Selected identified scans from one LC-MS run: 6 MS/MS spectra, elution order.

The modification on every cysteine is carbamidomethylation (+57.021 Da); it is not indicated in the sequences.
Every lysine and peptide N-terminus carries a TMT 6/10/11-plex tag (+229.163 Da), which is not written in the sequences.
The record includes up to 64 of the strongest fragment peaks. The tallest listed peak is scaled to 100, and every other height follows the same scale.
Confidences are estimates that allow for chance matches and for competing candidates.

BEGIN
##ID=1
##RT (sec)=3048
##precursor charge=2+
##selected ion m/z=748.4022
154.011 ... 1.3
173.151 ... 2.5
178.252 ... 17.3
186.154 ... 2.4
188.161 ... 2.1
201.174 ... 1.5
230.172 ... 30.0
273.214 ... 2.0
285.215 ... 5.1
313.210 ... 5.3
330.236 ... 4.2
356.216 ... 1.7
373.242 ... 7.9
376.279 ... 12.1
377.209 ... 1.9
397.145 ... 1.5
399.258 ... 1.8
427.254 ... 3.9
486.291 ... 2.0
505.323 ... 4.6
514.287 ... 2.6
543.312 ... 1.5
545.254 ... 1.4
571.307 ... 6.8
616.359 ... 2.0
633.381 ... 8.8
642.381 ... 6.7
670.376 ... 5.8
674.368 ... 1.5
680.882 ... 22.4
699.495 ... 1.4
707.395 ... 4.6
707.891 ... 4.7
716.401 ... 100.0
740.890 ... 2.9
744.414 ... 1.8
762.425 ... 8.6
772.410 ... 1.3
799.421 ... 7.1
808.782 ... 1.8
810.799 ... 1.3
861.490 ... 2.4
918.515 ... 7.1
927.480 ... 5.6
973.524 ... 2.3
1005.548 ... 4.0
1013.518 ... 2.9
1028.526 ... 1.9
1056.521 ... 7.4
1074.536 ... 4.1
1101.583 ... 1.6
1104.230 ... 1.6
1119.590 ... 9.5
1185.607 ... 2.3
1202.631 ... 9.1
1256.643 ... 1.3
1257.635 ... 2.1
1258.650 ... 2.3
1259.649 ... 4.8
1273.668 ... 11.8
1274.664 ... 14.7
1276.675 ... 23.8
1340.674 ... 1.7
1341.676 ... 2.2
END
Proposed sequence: M[Oxidation]NSGVEQEK, probability 0.90
PTMs: oxidation on M1
Share of listed intensity explained: 54%
Protein match: Cytochrome c nitrate reductase, small subunit (Dhaf_4235, B8FUH2)
Fragment annotation:
m/z 376.279: y1
m/z 505.323: y2
m/z 633.381: y3
m/z 762.425: y4
m/z 861.490: y5
m/z 918.515: y6
m/z 1005.548: y7
m/z 1119.590: y8
m/z 377.209: b1
m/z 616.359: y3-NH3
m/z 744.414: y4-H2O
m/z 1101.583: y8-H2O
m/z 427.254: b2-CH4SO
m/z 514.287: b3-CH4SO
m/z 571.307: b4-CH4SO
m/z 670.376: b5-CH4SO
m/z 799.421: b6-CH4SO
m/z 927.480: b7-CH4SO
m/z 1056.521: b8-CH4SO
m/z 716.401: parent-CH4SO(2+)
m/z 230.172: whole tag

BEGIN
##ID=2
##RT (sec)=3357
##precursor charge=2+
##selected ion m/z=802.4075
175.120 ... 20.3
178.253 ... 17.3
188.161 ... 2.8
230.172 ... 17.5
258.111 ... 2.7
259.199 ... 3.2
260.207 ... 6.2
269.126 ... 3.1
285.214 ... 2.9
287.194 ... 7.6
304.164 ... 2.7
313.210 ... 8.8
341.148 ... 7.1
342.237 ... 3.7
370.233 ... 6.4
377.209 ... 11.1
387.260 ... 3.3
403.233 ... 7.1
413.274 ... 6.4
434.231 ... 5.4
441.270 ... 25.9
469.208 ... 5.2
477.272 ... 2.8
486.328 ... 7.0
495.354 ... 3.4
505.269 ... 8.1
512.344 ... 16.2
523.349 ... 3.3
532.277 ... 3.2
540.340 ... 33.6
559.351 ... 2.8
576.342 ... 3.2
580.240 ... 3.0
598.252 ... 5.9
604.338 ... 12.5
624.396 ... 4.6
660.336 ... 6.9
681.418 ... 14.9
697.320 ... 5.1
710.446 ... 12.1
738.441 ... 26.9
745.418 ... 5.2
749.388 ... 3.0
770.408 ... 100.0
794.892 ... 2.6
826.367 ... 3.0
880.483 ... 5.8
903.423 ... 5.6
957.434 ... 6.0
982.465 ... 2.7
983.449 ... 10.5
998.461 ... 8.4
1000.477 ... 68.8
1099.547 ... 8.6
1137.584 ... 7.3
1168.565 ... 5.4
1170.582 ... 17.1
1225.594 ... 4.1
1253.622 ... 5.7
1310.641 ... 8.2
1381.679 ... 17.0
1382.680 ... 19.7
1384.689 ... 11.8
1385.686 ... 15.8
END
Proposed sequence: GM[Oxidation]AVPGGEQEVER, probability 0.99
PTMs: oxidation on M2
Share of listed intensity explained: 60%
Protein match: Transposase IS3/IS911 family protein (Dhaf_4452, B8FVQ4)
Fragment annotation:
m/z 175.120: y1
m/z 304.164: y2
m/z 403.233: y3
m/z 532.277: y4
m/z 660.336: y5
m/z 903.423: y8
m/z 1000.477: y9
m/z 1099.547: y10
m/z 1170.582: y11
m/z 287.194: b1
m/z 434.231: b2
m/z 505.269: b3
m/z 604.338: b4
m/z 982.465: y9-H2O
m/z 983.449: y9-NH3
m/z 1253.622: y12-CH4SO
m/z 370.233: b2-CH4SO
m/z 441.270: b3-CH4SO
m/z 540.340: b4-CH4SO
m/z 880.483: b8-CH4SO
m/z 1137.584: b10-CH4SO
m/z 259.199: a1
m/z 477.272: a3
m/z 576.342: a4
m/z 770.408: parent-CH4SO(2+)
m/z 341.148: internal-PGGE
m/z 469.208: internal-PGGEQ
m/z 598.252: internal-PGGEQE
m/z 230.172: whole tag

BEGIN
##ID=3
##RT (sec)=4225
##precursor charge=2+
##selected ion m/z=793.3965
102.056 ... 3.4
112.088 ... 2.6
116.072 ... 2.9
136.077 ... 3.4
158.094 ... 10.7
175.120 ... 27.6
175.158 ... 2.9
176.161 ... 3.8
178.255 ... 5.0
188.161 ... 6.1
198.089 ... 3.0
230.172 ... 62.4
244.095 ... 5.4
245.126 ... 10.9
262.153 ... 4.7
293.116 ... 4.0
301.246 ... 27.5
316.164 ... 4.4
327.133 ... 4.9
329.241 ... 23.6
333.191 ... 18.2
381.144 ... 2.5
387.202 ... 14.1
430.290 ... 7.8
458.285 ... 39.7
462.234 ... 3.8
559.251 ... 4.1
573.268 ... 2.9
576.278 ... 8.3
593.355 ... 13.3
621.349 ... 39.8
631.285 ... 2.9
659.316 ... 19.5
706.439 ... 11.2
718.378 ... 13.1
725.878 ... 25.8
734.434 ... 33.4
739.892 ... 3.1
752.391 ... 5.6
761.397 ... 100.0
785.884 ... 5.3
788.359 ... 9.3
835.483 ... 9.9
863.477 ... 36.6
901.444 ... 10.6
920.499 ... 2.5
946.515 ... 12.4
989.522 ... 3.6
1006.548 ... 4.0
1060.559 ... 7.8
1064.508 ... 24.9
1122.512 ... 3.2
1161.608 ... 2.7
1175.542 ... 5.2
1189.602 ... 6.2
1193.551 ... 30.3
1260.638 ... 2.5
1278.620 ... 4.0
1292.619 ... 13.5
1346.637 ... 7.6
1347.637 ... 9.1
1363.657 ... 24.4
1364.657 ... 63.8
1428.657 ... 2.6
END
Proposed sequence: VEYIEM[Oxidation]NEASR, probability 0.99
PTMs: oxidation on M6
Share of listed intensity explained: 71%
Protein match: Glycolate oxidase iron-sulfur subunit (Dhaf_0706, B8FVY4)
Fragment annotation:
m/z 175.120: y1
m/z 262.153: y2
m/z 333.191: y3
m/z 462.234: y4
m/z 576.278: y5
m/z 329.241: b1
m/z 458.285: b2
m/z 621.349: b3
m/z 734.434: b4
m/z 863.477: b5
m/z 158.094: y1-NH3
m/z 245.126: y2-NH3
m/z 316.164: y3-NH3
m/z 559.251: y5-NH3
m/z 659.316: y6-CH4SO
m/z 788.359: y7-CH4SO
m/z 901.444: y8-CH4SO
m/z 1064.508: y9-CH4SO
m/z 1193.551: y10-CH4SO
m/z 946.515: b6-CH4SO
m/z 1060.559: b7-CH4SO
m/z 1189.602: b8-CH4SO
m/z 1260.638: b9-CH4SO
m/z 301.246: a1
m/z 430.290: a2
m/z 593.355: a3
m/z 706.439: a4
m/z 835.483: a5
m/z 761.397: parent-CH4SO(2+)
m/z 102.056: immonium E
m/z 112.088: immonium R-NH3
m/z 136.077: immonium Y
m/z 230.172: whole tag

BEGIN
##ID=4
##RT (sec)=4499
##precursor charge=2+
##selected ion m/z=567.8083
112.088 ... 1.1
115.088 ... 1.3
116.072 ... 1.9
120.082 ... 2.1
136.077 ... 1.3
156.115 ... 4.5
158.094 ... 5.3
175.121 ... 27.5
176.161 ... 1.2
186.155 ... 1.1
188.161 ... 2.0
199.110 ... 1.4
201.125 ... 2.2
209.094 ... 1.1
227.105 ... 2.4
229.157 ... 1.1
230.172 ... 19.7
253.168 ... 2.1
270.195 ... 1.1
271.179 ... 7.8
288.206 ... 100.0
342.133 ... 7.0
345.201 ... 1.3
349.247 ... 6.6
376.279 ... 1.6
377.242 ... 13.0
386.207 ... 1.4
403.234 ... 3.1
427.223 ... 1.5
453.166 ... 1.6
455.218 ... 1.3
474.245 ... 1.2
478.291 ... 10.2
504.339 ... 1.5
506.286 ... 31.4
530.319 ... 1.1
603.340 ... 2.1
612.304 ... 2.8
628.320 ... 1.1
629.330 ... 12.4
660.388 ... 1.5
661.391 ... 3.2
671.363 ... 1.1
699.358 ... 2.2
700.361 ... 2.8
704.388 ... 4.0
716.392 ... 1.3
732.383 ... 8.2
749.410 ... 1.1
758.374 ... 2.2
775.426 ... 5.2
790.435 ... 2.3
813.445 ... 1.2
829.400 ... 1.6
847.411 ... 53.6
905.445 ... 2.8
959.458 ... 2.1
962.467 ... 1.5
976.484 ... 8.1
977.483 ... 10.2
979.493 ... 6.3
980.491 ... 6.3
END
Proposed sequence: FEPEDIR, probability 0.99
PTMs: only the fixed ones
Share of listed intensity explained: 79%
Protein match: Hydrogenase maturation protease (Dhaf_2740, B8FWF4)
Fragment annotation:
m/z 175.121: y1
m/z 288.206: y2
m/z 403.234: y3
m/z 629.330: y5
m/z 758.374: y6
m/z 377.242: b1
m/z 506.286: b2
m/z 603.340: b3
m/z 732.383: b4
m/z 847.411: b5
m/z 158.094: y1-NH3
m/z 270.195: y2-H2O
m/z 271.179: y2-NH3
m/z 386.207: y3-NH3
m/z 612.304: y5-NH3
m/z 829.400: b5-H2O
m/z 349.247: a1
m/z 478.291: a2
m/z 704.388: a4
m/z 199.110: internal-EP-CO
m/z 209.094: internal-EP-H2O
m/z 227.105: internal-EP
m/z 342.133: internal-PED
m/z 455.218: internal-PEDI
m/z 112.088: immonium R-NH3
m/z 120.082: immonium F
m/z 230.172: whole tag

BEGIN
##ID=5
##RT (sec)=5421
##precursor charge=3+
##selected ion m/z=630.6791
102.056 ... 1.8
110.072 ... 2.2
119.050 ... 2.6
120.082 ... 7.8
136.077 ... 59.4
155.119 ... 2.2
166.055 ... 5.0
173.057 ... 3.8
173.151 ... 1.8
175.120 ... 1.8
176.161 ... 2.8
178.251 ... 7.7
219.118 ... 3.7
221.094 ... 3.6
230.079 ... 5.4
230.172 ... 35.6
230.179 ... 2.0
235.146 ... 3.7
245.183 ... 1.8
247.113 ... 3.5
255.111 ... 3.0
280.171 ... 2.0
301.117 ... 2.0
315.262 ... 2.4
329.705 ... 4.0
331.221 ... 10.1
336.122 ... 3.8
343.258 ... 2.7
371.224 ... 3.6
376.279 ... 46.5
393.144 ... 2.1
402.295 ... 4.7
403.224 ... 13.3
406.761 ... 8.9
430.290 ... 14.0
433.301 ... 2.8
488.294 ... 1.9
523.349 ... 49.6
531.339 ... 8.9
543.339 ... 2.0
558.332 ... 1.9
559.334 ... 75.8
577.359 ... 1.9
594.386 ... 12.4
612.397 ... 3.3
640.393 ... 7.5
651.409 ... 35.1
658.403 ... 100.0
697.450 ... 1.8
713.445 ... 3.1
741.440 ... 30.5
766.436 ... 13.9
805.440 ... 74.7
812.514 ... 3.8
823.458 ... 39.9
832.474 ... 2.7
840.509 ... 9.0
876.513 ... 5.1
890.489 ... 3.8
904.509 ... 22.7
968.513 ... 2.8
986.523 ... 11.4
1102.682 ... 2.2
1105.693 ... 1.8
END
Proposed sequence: TVEVM[Oxidation]VYGDGAFK, probability 0.99
PTMs: oxidation on M5
Share of listed intensity explained: 89%
Protein match: Coenzyme F420:L-glutamate ligase-like domain-containing protein (Dhaf_4913, B8G0H1)
Fragment annotation:
m/z 376.279: y1
m/z 523.349: y2
m/z 594.386: y3
m/z 651.409: y4
m/z 766.436: y5
m/z 823.458: y6
m/z 986.523: y7
m/z 331.221: b1
m/z 430.290: b2
m/z 559.334: b3
m/z 658.403: b4
m/z 805.440: b5
m/z 904.509: b6
m/z 577.359: y3-NH3
m/z 403.224: y6-H2O(2+)
m/z 968.513: y7-H2O
m/z 640.393: b4-H2O
m/z 741.440: b5-CH4SO
m/z 840.509: b6-CH4SO
m/z 402.295: a2
m/z 531.339: a3
m/z 876.513: a6
m/z 173.057: internal-GD
m/z 219.118: internal-VM[Oxidation]-CO
m/z 221.094: internal-YG
m/z 230.079: internal-GDG
m/z 247.113: internal-VM[Oxidation]
m/z 301.117: internal-GDGA
m/z 336.122: internal-YGD
m/z 393.144: internal-YGDG
m/z 102.056: immonium E
m/z 120.082: immonium F
m/z 136.077: immonium Y
m/z 230.172: whole tag

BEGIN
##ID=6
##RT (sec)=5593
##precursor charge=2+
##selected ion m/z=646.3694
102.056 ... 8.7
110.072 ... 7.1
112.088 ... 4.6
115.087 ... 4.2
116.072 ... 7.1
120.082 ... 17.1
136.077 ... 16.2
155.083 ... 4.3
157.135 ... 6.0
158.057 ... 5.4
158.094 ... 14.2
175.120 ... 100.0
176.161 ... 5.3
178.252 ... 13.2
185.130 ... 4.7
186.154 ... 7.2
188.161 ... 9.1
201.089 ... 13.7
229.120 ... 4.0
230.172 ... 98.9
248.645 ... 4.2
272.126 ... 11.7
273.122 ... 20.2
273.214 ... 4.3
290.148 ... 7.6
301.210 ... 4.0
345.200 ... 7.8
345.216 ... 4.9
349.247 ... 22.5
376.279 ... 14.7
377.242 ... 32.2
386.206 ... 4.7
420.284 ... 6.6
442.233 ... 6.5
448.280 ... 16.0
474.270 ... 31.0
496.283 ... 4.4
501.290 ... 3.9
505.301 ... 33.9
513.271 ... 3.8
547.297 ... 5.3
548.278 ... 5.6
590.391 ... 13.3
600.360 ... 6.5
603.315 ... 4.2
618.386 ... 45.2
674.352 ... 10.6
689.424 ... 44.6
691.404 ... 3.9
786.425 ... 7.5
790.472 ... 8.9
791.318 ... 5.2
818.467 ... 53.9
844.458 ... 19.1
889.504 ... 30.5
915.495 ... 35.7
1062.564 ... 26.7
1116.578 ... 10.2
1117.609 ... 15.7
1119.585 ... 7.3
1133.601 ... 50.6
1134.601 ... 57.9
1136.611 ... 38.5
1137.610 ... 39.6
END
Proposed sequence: FAGIAEAIDR, probability 0.99
PTMs: only the fixed ones
Share of listed intensity explained: 65%
Protein match: Methyl-accepting chemotaxis sensory transducer (Dhaf_0283, B8G0T2)
Fragment annotation:
m/z 175.120: y1
m/z 290.148: y2
m/z 474.270: y4
m/z 603.315: y5
m/z 674.352: y6
m/z 844.458: y8
m/z 915.495: y9
m/z 377.242: b1
m/z 448.280: b2
m/z 505.301: b3
m/z 618.386: b4
m/z 689.424: b5
m/z 818.467: b6
m/z 889.504: b7
m/z 1117.609: b9
m/z 158.094: y1-NH3
m/z 273.122: y2-NH3
m/z 386.206: y3-NH3
m/z 349.247: a1
m/z 420.284: a2
m/z 590.391: a4
m/z 790.472: a6
m/z 157.135: internal-IA-CO
m/z 185.130: internal-IA
m/z 201.089: internal-AE
m/z 229.120: internal-ID
m/z 272.126: internal-AEA
m/z 102.056: immonium E
m/z 112.088: immonium R-NH3
m/z 120.082: immonium F
m/z 230.172: whole tag

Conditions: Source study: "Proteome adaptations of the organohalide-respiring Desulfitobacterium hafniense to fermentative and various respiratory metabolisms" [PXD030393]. Origin (species): Desulfitobacterium hafniense DCB-2. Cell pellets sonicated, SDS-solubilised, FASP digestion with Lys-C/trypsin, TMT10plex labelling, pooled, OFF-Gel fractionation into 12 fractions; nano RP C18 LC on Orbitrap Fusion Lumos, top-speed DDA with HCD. Experimental condition: strain: DCB-2; material: cells; extract: OFF-Gel peptide fraction; fraction: 01. The sample was digested using trypsin. Acquired on Orbitrap Fusion Lumos with HCD.